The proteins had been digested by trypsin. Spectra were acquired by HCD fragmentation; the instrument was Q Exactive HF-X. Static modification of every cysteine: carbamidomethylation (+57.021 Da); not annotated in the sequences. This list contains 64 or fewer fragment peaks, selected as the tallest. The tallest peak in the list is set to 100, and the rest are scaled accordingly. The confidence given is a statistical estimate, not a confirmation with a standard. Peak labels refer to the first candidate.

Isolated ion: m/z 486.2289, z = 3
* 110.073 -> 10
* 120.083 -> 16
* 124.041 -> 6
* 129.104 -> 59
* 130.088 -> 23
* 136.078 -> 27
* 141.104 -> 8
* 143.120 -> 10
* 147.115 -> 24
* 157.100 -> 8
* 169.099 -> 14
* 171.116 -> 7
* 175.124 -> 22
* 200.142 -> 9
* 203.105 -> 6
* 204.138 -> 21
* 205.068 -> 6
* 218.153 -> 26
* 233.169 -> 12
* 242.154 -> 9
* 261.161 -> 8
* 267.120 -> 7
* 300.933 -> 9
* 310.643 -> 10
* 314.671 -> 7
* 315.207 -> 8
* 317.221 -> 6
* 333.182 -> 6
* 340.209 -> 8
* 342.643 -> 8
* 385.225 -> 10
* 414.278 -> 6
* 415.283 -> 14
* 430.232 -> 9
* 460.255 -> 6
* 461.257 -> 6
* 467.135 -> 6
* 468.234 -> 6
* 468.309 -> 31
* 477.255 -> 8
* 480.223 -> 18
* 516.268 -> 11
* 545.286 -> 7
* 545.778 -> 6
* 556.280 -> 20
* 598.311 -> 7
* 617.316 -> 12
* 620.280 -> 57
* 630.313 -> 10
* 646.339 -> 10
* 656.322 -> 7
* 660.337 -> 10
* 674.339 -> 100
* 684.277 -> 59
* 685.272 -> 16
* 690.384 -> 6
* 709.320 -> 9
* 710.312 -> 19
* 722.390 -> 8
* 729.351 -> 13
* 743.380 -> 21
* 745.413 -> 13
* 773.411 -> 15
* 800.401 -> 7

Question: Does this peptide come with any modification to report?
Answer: Yes. Mods: oxidation on M9 and oxidation on M10.

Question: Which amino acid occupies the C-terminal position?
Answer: Residue: lysine (K).

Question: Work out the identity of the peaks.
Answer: 129.104 -> y1-H2O, 130.088 -> y1-NH3, 147.115 -> y1, 200.142 -> y2-H2O, 218.153 -> y2, 310.643 -> y6-CH4SO^2, 333.182 -> y3, 342.643 -> y6^2, 385.225 -> b3, 467.135 -> GM[Oxidation]M[Oxidation]D internal, 480.223 -> p-H2O^3, 516.268 -> b4, 617.316 -> b5, 620.280 -> y6-CH4SO, 646.339 -> a6, 656.322 -> b6-H2O, 674.339 -> b6, 684.277 -> y6, 745.413 -> a7, 773.411 -> b7

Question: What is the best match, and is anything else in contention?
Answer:
1. LRDMTGVGM[Oxidation]M[Oxidation]DAK - 90%

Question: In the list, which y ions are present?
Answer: y1, y2, y3 and y6.

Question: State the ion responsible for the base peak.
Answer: m/z 674.339 is assigned as b6, that is, the first 6 residues (LRDMTG), charge 1+.